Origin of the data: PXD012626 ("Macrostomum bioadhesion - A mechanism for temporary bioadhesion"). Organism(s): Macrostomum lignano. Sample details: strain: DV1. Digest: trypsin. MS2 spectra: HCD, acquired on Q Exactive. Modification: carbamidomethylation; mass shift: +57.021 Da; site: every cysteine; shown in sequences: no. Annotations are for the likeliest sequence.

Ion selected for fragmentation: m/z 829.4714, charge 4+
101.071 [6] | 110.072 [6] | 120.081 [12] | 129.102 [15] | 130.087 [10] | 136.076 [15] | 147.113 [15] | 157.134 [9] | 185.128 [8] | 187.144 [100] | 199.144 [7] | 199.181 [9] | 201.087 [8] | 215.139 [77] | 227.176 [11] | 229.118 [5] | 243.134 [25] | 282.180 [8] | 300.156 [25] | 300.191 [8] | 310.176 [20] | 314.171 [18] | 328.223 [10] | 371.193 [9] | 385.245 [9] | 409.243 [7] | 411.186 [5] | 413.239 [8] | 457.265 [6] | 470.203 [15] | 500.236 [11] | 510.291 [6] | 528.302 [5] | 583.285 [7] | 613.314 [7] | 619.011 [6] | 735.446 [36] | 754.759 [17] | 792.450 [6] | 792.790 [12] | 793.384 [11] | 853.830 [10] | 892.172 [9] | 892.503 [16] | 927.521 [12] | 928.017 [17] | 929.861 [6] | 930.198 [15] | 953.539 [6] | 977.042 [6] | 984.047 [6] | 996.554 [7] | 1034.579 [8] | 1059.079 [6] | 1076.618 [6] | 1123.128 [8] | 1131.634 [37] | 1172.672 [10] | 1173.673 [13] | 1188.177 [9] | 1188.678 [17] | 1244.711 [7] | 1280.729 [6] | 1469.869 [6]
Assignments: y1+ (147.113) | y2+ (310.176) | y3+ (409.243) | y9+ (1131.634) | y12+ (1469.869) | y12++ (735.446) | y17++ (1034.579) | y19+++ (754.759) | y20++ (1188.177) | y20+++ (792.450) | y22+++ (853.830) | y23+++ (892.172) | y24+++ (929.861) | y25+++ (953.539) | y26+++ (996.554) | b2+ (215.139) | b3+ (328.223) | b4+ (457.265) | b5+ (528.302) | y1-H2O+ (129.102) | y1-NH3+ (130.087) | y19-NH3++ (1123.128) | b5-H2O+ (510.291) | a2+ (187.144) | internal AL-CO (157.134) | internal AL (185.128) | internal LI-CO (199.181) | internal EA (201.087) | internal LI (227.176) | internal LD (229.118) | internal IE (243.134) | internal ALD (300.156) | internal IEA (314.171) | internal ALDA (371.193) | internal LDAI (413.239) | Q immonium (101.071) | Y immonium (136.076) | y20+++ iso1 (792.790) | y23+++ iso1 (892.503) | y24+++ iso1 (930.198) | y20++ iso1 (1188.678)
Potential peptides:
1. TLIEALDAIIPPERPTDKPLRLPLQDVYK (very strong)
Monoisotopic mass: 3313.8650 Da | Precursor error: -2.6 ppm | Cleavages seen: 14 of 28 | Precursor neutral mass: 3313.856 Da